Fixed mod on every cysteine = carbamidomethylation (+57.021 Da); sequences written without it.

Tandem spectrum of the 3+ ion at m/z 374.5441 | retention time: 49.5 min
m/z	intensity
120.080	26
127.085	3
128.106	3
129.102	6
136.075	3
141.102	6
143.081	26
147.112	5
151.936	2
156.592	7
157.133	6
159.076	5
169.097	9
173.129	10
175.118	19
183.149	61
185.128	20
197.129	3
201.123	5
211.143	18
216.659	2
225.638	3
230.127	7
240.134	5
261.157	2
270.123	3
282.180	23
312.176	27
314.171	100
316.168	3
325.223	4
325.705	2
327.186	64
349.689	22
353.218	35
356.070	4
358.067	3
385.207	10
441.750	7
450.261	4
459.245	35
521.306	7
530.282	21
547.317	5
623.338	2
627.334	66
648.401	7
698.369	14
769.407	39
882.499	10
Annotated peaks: 147.112 [y1 +K] | 769.407 [y9] | 385.207 [y9^2] | 882.499 [y10 +L] | 441.750 [y10^2] | 327.186 [y11^3 +P] | 143.081 [b2 +AA] | 240.134 [b3 +P] | 353.218 [b4 +L] | 129.102 [y1-H2O] | 201.123 [y2-NH3] | 325.223 [a4]
Proposed peptide: AAPLPGPTAAGAK 75%
Observed mass: 1120.610 Da

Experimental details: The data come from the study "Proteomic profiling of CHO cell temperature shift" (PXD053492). Species: Cricetulus griseus. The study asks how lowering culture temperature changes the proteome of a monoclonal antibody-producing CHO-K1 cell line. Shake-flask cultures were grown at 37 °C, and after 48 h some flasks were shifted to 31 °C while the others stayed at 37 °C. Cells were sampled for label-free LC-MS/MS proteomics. Conditions of this sample: strain: CHO-K1 (monoclonal antibody producing); material: cells; medium: SFM-II; treatment: temperature shift to 31 °C. Proteins were cut into peptides with trypsin. Instrument and fragmentation method: Orbitrap Eclipse, HCD.